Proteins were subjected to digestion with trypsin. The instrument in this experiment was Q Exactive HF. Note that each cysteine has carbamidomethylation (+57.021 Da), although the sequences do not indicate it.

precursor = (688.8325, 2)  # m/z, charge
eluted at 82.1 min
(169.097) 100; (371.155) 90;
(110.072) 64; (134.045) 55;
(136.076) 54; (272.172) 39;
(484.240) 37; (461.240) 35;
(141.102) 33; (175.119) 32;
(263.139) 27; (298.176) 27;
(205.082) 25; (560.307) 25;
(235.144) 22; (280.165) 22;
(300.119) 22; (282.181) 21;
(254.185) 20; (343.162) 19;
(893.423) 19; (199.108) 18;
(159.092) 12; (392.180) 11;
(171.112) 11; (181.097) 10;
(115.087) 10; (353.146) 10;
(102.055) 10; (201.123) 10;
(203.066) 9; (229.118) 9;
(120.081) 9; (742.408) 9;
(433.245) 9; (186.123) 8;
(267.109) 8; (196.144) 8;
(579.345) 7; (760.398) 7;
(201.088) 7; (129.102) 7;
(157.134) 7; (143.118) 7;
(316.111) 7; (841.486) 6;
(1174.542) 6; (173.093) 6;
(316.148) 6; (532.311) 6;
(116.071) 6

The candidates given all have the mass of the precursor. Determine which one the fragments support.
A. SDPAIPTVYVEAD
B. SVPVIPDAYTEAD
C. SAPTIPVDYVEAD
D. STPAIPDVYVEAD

A, peptide SDPAIPTVYVEAD.

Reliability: confident, 99%
Explained peaks: 371.155: b4 | 134.045: y1 | 136.076: imm(Y) | 484.240: b5 | 461.240: internal-PTVY | 298.176: internal-PTV | 205.082: y2 | 560.307: internal-PTVYV | 280.165: internal-PTV-H2O | 300.119: b3 | 282.181: internal-PAI | 343.162: a4 | 893.423: y8 | 392.180: internal-YVE | 353.146: b4-H2O | 102.055: imm(E) | 203.066: b2 | 579.345: internal-PAIPTV | 316.111: y3-H2O